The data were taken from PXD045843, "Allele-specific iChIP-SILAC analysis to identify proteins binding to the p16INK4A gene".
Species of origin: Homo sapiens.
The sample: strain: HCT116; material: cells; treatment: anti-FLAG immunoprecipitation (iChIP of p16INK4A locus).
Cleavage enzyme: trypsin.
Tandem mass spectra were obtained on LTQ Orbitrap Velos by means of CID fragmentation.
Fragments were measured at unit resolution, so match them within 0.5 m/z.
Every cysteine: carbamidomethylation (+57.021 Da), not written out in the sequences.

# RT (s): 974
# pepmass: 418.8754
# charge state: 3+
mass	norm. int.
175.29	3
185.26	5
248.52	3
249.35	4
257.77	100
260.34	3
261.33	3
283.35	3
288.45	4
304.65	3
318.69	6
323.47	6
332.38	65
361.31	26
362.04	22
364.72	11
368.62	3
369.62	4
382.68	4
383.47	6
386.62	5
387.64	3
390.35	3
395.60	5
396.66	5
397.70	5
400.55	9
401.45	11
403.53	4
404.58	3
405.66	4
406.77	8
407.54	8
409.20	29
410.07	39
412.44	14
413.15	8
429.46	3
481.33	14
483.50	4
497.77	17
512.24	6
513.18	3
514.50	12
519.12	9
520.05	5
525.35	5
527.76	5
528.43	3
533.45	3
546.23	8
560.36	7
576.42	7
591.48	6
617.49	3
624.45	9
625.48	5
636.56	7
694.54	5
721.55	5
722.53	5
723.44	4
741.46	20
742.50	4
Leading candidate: YPHVEDYR(+10)R(+10) (prob. 0.95)
Formula: C43[13C]12H79N9[15N]8O16
Explained intensity: 39%
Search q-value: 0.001
From protein: Proteasome activator complex subunit 3 (PSME3, P61289)
Location: 196-204
Order taken from the database: H3-D6, Y7-R8
Ion assignments: 185.26 -> y1 | 514.50 -> y3 | 257.77 -> y3^2+ | 497.77 -> y7^2+ | 332.38 -> y7^3+ | 364.72 -> y8^3+ | 741.46 -> b6 | 413.15 -> parent-18^3+ | 742.50 -> b6 iso1